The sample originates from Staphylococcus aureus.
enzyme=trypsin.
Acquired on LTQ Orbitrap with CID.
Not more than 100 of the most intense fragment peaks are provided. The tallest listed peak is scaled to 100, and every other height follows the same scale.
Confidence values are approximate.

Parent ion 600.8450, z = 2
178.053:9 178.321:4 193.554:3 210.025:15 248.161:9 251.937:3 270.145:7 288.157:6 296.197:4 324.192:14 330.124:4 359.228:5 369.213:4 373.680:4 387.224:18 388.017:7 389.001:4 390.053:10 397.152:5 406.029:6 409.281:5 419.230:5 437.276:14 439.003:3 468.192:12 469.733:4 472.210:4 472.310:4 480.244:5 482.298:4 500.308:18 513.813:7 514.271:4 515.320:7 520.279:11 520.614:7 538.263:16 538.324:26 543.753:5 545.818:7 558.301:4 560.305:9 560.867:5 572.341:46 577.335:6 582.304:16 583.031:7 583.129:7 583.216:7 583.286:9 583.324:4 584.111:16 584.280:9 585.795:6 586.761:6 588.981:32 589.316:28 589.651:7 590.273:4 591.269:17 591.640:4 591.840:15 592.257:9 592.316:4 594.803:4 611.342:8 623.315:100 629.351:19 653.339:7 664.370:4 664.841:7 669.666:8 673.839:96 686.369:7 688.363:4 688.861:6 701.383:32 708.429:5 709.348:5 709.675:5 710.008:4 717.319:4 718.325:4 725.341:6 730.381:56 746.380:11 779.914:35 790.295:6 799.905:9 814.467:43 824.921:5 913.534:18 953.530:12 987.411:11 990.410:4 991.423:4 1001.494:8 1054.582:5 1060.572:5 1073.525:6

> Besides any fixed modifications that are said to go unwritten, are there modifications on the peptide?
Modifications to report: none.

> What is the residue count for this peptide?
Its length is 12 residues.

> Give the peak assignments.
ion	m/z
y2 +TK	248.16
y5 +PGL	515.32
y6 +G	572.34
y7 +E	701.38
y8 +I	814.47
y9 +V	913.53
y10++ +L	513.81
b3 +SSL	288.16
b4 +V	387.22
b5 +I	500.31
b6 +E	629.35
b7 +G	686.37
b10 +PGL	953.53
b11 +T	1054.58
b3-H2O	270.15
b4-H2O	369.21
b5-H2O	482.30
b6-H2O	611.34
a4	359.23
a5	472.31
precursor-H2O++	591.84

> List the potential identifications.
SSLVIEGPGLTK (very strong)

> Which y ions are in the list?
y2, y5, y6, y7, y8, y9 and y10.